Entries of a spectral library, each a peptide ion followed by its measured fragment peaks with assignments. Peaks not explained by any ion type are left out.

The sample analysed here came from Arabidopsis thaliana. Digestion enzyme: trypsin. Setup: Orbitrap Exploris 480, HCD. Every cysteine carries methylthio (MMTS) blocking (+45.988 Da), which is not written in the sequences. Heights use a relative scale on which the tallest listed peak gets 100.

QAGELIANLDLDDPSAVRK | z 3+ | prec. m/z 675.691
129.10; 5% y1-H2O
147.11; 3% y1
169.06; 3% int GE-H2O
172.11; 13% a2
182.09; 4% b2-H2O
183.08; 8% b2-NH3
185.09; 2% int PS
185.13; 2% int IA
186.09; 18% int AN
187.07; 34% int GE
199.18; 6% int LI-CO
200.10; 7% b2
200.14; 5% int NL-CO
201.12; 6% int LD-CO
227.18; 3% int LI
228.14; 7% int NL
229.12; 7% int LD
240.10; 3% b3-NH3
243.13; 3% int EL
258.11; 5% int AGE
299.17; 10% int IAN
300.16; 15% int GEL
303.21; 5% y2
329.21; 23% y6^2
343.16; 5% int NLD
344.15; 5% int DLD
368.16; 7% b4-H2O
369.14; 27% b4-NH3
371.19; 6% int AGEL
386.17; 3% b4
386.72; 4% y7^2
402.28; 3% y3
412.26; 2% int LIAN
414.20; 8% int ANLD
444.24; 3% y8^2
459.17; 2% int DLDD
473.32; 5% y4
481.24; 13% b5-H2O
482.22; 11% b5-NH3
499.25; 4% b5
500.78; 3% y9^2
558.29; 3% y10^2
560.35; 12% y5
594.33; 13% b6-H2O
595.32; 5% b6-NH3
612.34; 5% b6
614.83; 4% y11^2
639.40; 3% y6-H2O
640.38; 4% y6-NH3
657.41; 100% y6
665.36; 9% b7-H2O
669.69; 2% parent-H2O^3
671.85; 6% y12^2
683.37; 3% b7
698.86; 3% y13-NH3^2
707.37; 16% y13^2
754.42; 3% y7-H2O
755.40; 4% y7-NH3
763.92; 8% y14^2
772.43; 22% y7
779.41; 14% b8-H2O
797.42; 3% b8
820.46; 3% y15^2
820.96; 4% y15^2 isotope
870.44; 2% y8-NH3
887.46; 30% y8
893.48; 2% b9-NH3
913.49; 2% y17^2
1000.55; 21% y9
1007.52; 11% b10-H2O
1025.53; 2% b10
1097.56; 3% y10-H2O
1115.57; 33% y10
1228.66; 7% y11
1235.64; 2% b12-H2O
1342.70; 7% y12
1350.65; 3% b13-H2O
1396.72; 2% y13-NH3
1413.74; 9% y13
How sure: confident, 99%

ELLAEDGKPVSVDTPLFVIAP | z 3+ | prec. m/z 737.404
120.08; 100% imm(F)
157.13; 7% int LA-CO
169.13; 7% int PV-CO
183.15; 29% int PL-CO
185.13; 11% int LA
185.17; 7% int VI-CO
186.12; 7% int GK
187.11; 95% y2
197.13; 13% int PV
201.09; 8% int AE
211.14; 38% int PL
213.16; 7% int VI
215.14; 51% a2
217.08; 6% int DT
219.15; 11% int FV-CO
225.12; 11% b2-H2O
243.13; 57% b2
247.15; 7% int FV
301.15; 4% int DGK
312.19; 4% int TPL
314.17; 7% int LAE
338.21; 24% b3-H2O
356.22; 25% b3
358.21; 22% int PLF
409.25; 9% b4-H2O
427.22; 5% int DTPL
427.26; 10% b4
457.28; 11% int PLFV
498.26; 5% int PVSVD
538.29; 5% b5-H2O
556.30; 9% b5
561.30; 5% b11-H2O^2
599.30; 5% int PVSVDT
671.33; 7% b6
677.35; 11% b13^2
718.87; 29% b14-H2O^2
727.88; 33% b14^2
767.39; 15% b15-H2O^2
776.40; 23% b15^2
823.94; 11% b16-H2O^2
832.95; 12% b16^2
856.44; 7% b8
883.46; 5% y17-H2O^2
1034.56; 6% b10-H2O
1052.57; 9% b10
1139.61; 6% b11
1220.65; 6% b12-H2O
1238.66; 15% b12
1353.70; 10% b13
1436.73; 25% b14-H2O
1454.74; 35% b14
1664.87; 10% b16
How sure: confident, 99%